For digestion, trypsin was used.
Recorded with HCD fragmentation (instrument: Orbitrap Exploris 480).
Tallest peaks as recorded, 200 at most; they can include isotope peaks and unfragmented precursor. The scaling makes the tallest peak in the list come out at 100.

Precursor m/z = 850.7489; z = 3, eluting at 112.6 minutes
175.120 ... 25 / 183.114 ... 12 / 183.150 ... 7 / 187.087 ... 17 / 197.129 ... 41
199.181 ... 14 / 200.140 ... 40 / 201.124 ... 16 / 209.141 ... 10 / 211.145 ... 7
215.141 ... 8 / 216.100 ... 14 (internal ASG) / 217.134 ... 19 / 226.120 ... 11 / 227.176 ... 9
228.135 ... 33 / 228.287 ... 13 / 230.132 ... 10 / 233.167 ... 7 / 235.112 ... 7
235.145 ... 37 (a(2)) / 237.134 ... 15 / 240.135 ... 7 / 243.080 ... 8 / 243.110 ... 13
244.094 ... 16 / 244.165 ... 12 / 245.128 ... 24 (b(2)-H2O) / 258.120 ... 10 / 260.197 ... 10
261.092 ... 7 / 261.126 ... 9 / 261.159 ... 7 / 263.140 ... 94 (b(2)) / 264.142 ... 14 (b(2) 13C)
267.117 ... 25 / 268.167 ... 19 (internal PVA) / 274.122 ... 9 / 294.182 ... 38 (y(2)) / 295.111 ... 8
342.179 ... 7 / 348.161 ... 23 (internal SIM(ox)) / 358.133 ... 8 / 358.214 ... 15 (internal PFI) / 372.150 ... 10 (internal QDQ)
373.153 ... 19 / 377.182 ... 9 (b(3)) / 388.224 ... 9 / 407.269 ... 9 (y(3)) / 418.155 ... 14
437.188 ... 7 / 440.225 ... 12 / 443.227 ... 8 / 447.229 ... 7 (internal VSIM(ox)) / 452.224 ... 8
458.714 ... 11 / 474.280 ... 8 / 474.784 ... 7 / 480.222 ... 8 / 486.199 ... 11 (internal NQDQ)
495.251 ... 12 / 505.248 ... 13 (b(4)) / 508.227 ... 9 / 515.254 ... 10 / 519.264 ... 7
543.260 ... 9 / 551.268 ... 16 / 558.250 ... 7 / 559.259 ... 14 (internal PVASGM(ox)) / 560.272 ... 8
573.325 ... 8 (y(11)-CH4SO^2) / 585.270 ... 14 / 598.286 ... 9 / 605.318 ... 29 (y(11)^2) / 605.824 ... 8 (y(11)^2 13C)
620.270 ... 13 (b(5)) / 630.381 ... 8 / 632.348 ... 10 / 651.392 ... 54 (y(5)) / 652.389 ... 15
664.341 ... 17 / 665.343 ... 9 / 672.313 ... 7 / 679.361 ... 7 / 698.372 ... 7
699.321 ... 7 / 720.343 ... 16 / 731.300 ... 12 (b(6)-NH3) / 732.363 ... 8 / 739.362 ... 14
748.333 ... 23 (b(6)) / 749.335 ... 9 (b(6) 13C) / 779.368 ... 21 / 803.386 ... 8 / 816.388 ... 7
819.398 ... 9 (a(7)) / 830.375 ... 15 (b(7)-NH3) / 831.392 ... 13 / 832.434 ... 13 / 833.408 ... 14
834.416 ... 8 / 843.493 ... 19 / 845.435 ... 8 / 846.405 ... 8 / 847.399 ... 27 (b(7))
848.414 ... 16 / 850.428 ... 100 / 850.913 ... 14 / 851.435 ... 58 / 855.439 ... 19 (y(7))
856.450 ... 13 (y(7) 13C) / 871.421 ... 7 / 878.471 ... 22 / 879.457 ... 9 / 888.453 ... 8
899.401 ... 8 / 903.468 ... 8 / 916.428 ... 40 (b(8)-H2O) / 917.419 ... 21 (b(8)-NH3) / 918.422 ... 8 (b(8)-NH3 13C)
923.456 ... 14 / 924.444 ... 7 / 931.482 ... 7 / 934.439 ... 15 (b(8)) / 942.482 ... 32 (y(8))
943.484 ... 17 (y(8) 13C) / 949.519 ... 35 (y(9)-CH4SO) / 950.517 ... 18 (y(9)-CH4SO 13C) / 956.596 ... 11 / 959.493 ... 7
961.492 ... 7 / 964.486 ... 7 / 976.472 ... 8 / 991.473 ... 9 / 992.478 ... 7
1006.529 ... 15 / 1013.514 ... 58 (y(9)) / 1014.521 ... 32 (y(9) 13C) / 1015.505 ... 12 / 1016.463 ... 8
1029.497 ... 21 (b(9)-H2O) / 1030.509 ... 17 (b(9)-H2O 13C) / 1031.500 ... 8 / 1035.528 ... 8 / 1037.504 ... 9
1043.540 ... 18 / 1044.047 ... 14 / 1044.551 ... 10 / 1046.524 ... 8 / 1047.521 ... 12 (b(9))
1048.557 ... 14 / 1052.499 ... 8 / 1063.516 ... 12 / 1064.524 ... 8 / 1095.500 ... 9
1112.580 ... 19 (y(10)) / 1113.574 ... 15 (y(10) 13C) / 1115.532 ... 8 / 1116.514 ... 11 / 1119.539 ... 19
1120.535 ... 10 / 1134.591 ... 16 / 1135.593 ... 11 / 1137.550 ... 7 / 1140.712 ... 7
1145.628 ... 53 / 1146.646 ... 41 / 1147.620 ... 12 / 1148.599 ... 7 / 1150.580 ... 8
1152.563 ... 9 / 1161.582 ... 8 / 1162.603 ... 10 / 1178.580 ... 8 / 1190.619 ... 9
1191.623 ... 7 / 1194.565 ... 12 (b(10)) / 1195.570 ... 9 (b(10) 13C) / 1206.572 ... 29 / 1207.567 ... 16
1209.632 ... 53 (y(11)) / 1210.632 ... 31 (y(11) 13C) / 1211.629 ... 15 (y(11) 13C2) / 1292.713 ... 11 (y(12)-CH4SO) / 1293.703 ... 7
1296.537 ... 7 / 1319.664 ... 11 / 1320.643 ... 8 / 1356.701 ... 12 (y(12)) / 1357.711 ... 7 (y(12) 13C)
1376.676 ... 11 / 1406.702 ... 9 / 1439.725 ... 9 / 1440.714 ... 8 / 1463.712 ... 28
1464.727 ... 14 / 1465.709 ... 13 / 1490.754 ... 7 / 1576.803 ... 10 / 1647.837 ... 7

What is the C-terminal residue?
Lysine, i.e. K.

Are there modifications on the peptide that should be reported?
Yes, list oxidation on M10 and oxidation on M17.

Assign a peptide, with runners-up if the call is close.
{"VYNQDQVSIM(ox)FPVASGM(ox)PFIFK": "high, 99%"}